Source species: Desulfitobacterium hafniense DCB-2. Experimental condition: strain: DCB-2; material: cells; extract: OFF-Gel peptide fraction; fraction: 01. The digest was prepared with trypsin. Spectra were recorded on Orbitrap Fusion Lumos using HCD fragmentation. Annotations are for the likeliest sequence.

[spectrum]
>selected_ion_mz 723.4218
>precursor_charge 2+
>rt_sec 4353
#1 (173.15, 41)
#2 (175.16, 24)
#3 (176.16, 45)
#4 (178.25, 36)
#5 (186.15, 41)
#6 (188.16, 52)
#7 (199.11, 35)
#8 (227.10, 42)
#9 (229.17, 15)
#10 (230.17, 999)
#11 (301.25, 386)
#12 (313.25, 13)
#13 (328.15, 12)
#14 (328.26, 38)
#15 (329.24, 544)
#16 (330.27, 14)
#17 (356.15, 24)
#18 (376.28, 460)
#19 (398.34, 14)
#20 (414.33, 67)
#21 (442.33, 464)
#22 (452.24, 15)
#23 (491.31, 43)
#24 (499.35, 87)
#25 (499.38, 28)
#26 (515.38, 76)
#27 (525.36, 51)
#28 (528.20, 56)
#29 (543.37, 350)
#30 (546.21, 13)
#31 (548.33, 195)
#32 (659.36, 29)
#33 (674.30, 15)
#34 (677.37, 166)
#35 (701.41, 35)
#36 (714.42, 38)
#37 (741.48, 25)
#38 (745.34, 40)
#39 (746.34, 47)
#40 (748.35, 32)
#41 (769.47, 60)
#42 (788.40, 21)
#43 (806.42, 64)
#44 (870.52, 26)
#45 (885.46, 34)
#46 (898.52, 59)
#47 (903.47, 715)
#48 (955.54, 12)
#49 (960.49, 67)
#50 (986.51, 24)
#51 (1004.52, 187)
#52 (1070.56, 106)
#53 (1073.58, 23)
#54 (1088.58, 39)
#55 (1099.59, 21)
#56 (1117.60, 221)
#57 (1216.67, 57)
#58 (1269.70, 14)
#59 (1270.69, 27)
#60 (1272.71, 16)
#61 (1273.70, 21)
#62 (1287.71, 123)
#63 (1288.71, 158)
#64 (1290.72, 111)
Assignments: TP internal at 199.11, PE internal at 227.10, tag ion at 230.17, a1 at 301.25, TPE internal at 328.15, b1 at 329.24, PEE internal at 356.15, y1 at 376.28, a2 at 414.33, b2 at 442.33, y6^2 at 452.24, y2 at 491.31, a3 at 515.38, b3-H2O at 525.36, PEEGD internal at 528.20, b3 at 543.37, y3 at 548.33, y4-H2O at 659.36, y4 at 677.37, precursor-H2O^2 at 714.42, a5 at 741.48, b5 at 769.47, y5-H2O at 788.40, y5 at 806.42, a6 at 870.52, y6-H2O at 885.46, b6 at 898.52, y6 at 903.47, b7 at 955.54, y7-H2O at 986.51, y7 at 1004.52, b8 at 1070.56, y8-H2O at 1099.59, y8 at 1117.60
Potential peptides: {"(+229.16)-VLTPEEGDK(+229.16)": "very high"}
Molecular formula: C58[13C]8H110N12[15N]2O21; Error: +7.7 ppm; Explained intensity: 81%; Bond coverage: 8 of 8; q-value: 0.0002; Protein: Aspartate racemase (Dhaf_1262, B8G1A4); Protein's organism: Desulfitobacterium hafniense; Residues whose order the peaks leave open: none